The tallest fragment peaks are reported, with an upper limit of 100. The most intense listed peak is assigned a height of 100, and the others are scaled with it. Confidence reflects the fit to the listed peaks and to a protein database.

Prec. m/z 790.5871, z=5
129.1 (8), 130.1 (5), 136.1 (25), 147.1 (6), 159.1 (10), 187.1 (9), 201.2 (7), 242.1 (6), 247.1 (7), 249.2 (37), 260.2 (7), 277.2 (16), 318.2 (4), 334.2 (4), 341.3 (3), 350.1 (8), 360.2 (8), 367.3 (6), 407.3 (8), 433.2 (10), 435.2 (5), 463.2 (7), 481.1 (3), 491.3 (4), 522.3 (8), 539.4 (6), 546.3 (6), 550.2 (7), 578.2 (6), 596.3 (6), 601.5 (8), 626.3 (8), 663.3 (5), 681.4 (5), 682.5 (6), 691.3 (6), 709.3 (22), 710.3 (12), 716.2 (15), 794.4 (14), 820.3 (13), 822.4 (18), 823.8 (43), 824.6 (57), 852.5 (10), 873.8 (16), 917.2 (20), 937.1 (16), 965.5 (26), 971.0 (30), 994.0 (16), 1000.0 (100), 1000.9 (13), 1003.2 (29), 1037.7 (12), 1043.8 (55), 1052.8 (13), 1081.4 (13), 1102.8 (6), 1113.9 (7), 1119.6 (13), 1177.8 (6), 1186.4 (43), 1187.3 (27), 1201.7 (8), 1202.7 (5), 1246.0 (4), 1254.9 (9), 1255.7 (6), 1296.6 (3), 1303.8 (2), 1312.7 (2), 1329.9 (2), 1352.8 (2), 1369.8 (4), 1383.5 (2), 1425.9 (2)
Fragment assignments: 147.1 -> y1; 260.2 -> y2; 407.3 -> y3; 522.3 -> y4; 852.5 -> y7; 965.5 -> y8; 1201.7 -> y10; 601.5 -> y10²⁺; 1329.9 -> y11; 716.2 -> y12²⁺; 823.8 -> y14²⁺; 917.2 -> y16²⁺; 1003.2 -> y18²⁺; 1052.8 -> y19²⁺; 1186.4 -> y22²⁺; 1254.9 -> y23²⁺; 937.1 -> y26³⁺; 971.0 -> y27³⁺; 1000.0 -> y28³⁺; 1119.6 -> y31³⁺; 277.2 -> b2; 334.2 -> b3; 463.2 -> b4; 709.3 -> b6; 822.4 -> b7; 129.1 -> y1-H2O; 242.1 -> y2-H2O; 691.3 -> b6-H2O; 249.2 -> a2; 435.2 -> a4; 794.4 -> a7; 136.1 -> immonium Y; 710.3 -> b6 iso1; 1202.7 -> y10 iso1
Proposed peptide: IYGEMDIMSTATQHPAVVGDSVSETQHVLSKDDFLK, probability 0.99
Formula: C171H270N44O59S2
Calculated mass: 3947.8921 Da
Precursor error: +1.8 ppm
Cleavages seen: 24 of 35
Protein match: Signal-induced proliferation-associated 1-like protein 2 (Sipa1l2, Q80TE4)
Precursor neutral mass: 3947.899 Da
Order not shown by the fragments: I1-Y2, A11-Q13, P15-V17, G19-D20, S21-V22, S23-E24, H27-V28, S30-D32

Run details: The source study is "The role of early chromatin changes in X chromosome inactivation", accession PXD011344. The origin of the sample is Mus musculus. Sample details: strain: TX1072 female embryonic stem cell line or derived clone; material: embryonic stem cell nuclear extract; extract: anti-FLAG immunoprecipitation, on-bead digest. Proteins were cut into peptides with trypsin. Spectra from Orbitrap Fusion, fragmentation method HCD. Fragment masses are of low resolution, good to about 0.5 m/z.